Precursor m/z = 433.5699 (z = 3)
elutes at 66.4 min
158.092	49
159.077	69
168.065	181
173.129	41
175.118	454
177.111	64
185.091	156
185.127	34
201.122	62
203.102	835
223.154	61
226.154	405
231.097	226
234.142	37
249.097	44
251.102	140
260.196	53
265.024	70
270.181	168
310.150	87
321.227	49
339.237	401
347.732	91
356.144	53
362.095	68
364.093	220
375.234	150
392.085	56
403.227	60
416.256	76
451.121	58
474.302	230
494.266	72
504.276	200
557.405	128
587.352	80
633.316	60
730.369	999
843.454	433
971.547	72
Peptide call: TEPKLPEEVTR
Estimated probability: 99%
Other contenders: none
PTMs: none; Theoretical neutral mass: 1297.6878 Da; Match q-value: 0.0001; Protein: Efflux pump membrane transporter (mexF, Q9I0Y8); Taxon: Pseudomonas aeruginosa; Residues whose order the peaks leave open: T1-E2, V9-T10
Fragment matches: {"158.092": "y1-NH3", "173.129": "internal VT-CO", "175.118": "y1", "201.122": "internal VT", "203.102": "a2", "226.154": "internal PK", "231.097": "b2", "339.237": "internal PKL", "356.144": "internal PEE", "375.234": "y3", "504.276": "y4", "633.316": "y5", "730.369": "y6", "843.454": "y7", "971.547": "y8"}

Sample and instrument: Species of origin: Pseudomonas aeruginosa PAO1. Sample conditions: material: cells; medium: M9 minimal medium; time: 16 h (mid-log phase). Digestion: trypsin. Instrument = Q Exactive.